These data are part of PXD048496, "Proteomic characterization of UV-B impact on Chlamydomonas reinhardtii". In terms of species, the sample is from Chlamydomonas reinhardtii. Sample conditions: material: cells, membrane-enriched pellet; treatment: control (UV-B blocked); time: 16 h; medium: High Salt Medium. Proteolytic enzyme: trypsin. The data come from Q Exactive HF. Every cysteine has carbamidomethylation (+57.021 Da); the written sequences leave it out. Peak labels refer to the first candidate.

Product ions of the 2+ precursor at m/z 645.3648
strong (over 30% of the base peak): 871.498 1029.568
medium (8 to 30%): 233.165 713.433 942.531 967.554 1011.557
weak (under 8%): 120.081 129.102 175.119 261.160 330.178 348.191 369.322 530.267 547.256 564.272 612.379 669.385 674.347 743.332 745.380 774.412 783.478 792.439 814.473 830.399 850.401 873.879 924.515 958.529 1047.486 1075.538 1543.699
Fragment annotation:
  175.119 y1 +R
  612.379 y6
  713.433 y7 +T
  814.473 y8 +T
  871.498 y9 +G
  942.531 y10 +A
  1029.568 y11 +S
  261.160 b2 +FI
  348.191 b3 +S
  924.515 y10-H2O
  1011.557 y11-H2O
  330.178 b3-H2O
  233.165 a2
  120.081 imm F
Proposed peptides:
1. FISAGTTGGPLLR: secure, 99%
Mods: none
Explained intensity: 75%
Backbone bonds with an ion: 7 of 12
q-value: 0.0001
Protein match: Terpene cyclase/mutase family member (CHLRE_01g011100v5, A0A2K3E5J2)
Location: 4-16
Species: Chlamydomonas reinhardtii
Observed mass: 1288.715 Da
Residues the ladder does not order: F1-I2, G8-L12